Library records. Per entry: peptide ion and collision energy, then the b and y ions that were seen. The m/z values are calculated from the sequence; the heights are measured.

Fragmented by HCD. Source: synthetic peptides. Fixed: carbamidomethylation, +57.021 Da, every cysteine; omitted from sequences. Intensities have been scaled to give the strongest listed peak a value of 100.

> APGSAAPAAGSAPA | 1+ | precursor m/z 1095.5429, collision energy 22
(1024.506;3) y13
(1006.495;5) b13
(927.453;6) y12
(909.442;100) b12
(838.405;19) b11
(783.400;2) y10
(751.373;7) b10
(712.362;10) y9
(694.352;20) b9
(641.325;53) y8
(623.315;14) b8
(552.278;3) b7
(473.235;3) y6
(455.225;15) b6
(384.188;4) b5

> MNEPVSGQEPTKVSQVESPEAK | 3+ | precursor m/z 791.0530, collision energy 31
(1399.743;11) y13
(1120.556;9) y21++
(1073.547;18) y10
(1063.534;16) y20++
(999.013;100) y19++
(974.479;23) y9
(950.487;18) y18++
(900.952;42) y17++
(887.447;10) y8
(857.436;20) y16++
(764.896;7) y14++
(759.388;21) y7
(700.375;16) y13++
(531.277;19) y5
(444.245;25) y4
(375.133;37) b3
(246.091;54) b2
(218.150;12) y2
(147.113;23) y1

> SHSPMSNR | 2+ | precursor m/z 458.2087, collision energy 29
(691.319;94) y6
(604.287;77) y5
(507.234;2) y4
(414.693;7) y7++
(376.194;3) y3
(312.130;25) b3
(225.098;100) b2
(175.119;13) y1

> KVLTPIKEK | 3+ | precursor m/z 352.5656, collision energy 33
(828.519;5) y7
(715.435;29) y6
(614.387;79) y5
(539.355;4) b5
(517.334;35) y4
(464.297;3) y8++
(442.302;37) b4
(404.250;100) y3
(358.221;9) y6++
(307.697;42) y5++
(276.155;70) y2
(228.171;14) b2
(147.113;52) y1

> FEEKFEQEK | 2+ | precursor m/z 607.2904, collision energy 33
(1066.505;21) y8
(937.463;91) y7
(810.367;14) b6
(808.420;54) y6
(681.324;36) b5
(680.325;100) y5
(534.256;31) b4
(533.756;25) y8++
(533.257;33) y4
(469.235;30) y7++
(406.161;22) b3
(404.714;10) y6++
(404.214;18) y3
(277.118;97) b2
(276.155;19) y2
(147.113;43) y1

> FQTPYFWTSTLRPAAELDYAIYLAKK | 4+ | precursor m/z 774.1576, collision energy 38
(1229.162;12) y21++
(1155.628;30) y20++
(1062.589;20) y19++
(1012.065;11) y18++
(969.577;9) y8
(968.549;7) y17++
(806.513;19) y7
(735.476;17) y6
(622.392;35) y5
(459.329;20) y4
(377.182;24) b3
(346.245;30) y3
(276.134;100) b2
(275.208;33) y2
(147.113;29) y1

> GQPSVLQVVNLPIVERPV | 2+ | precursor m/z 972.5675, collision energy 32
(1475.894;45) y13
(1362.810;56) y12
(1345.784;11) b13
(1234.752;63) y11
(1135.683;94) y10
(1036.615;56) y9
(922.572;25) y8
(880.027;11) y16++
(809.488;100) y7
(599.351;17) y5
(582.325;8) b6
(500.283;11) y4
(469.241;9) b5
(371.240;15) y3
(215.139;25) y2
(186.087;19) b2

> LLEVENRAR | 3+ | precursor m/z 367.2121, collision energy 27
(873.454;1) y7
(744.411;1) y6
(698.372;1) b6
(645.343;1) y5
(516.300;1) y4
(493.773;73) y8++
(437.230;100) y7++
(402.257;1) y3
(372.709;19) y6++
(356.218;1) b3
(323.175;2) y5++
(258.654;11) y4++
(246.156;1) y2
(227.175;4) b2
(201.632;1) y3++
(175.119;4) y1

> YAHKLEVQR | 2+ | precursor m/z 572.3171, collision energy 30
(909.526;4) y7
(772.468;39) y6
(644.373;52) y5
(531.289;14) y4
(500.262;9) b4
(490.785;12) y8++
(455.267;100) y7++
(402.246;3) y3
(386.737;4) y6++
(372.167;28) b3
(175.119;15) y1